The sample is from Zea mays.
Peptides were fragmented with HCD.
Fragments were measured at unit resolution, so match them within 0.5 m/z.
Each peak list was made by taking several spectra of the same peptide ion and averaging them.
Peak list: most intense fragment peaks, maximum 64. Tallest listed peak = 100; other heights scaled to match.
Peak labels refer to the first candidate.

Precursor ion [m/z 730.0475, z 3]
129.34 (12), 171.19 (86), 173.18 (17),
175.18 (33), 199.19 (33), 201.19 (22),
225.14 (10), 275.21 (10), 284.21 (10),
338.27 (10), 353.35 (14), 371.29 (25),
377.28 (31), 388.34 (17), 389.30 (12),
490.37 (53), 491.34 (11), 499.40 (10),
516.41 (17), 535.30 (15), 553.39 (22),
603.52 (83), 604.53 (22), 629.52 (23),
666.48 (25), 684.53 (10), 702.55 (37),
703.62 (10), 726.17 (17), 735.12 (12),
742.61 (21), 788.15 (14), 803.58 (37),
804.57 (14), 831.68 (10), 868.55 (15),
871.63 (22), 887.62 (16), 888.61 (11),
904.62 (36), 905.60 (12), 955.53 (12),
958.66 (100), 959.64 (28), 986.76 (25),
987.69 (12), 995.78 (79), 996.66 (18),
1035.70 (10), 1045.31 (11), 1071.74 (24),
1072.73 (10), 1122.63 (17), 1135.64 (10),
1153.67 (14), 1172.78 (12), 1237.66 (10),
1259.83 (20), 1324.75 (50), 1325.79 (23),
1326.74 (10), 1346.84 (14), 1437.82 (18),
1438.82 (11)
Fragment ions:
  175.18 y1 +R
  377.28 y3 +SD
  490.37 y4 +L
  603.52 y5 +L
  702.55 y6 +V
  803.58 y7 +T
  904.62 y8 +T
  1035.70 y9 +M
  1122.63 y10 +S
  1237.66 y11 +D
  1324.75 y12 +S
  1437.82 y13 +I
  788.15 y14++ +H
  831.68 y15++ +S
  995.78 y19++
  1045.31 y20++ +V
  199.19 b2 +VV
  1153.67 b12
  887.62 y8-NH3
  986.76 y19-H2O++
  1135.64 b12-H2O
  735.12 b15-H2O++
  171.19 a2
  499.40 a6
  684.53 y6-H2O or b14-H2O++
  491.34 y4 isotope
  604.53 y5 isotope
  703.62 y6 isotope
  804.57 y7 isotope
  888.61 y8-NH3 isotope
  905.60 y8 isotope
  1325.79 y12 isotope
  1438.82 y13 isotope
ID: VVSGALSHISDSMTTVLLSDR
Reliability: 0.99
Alternative assignments: none
Intensity explained: 59%; Cleavages seen: 16 of 20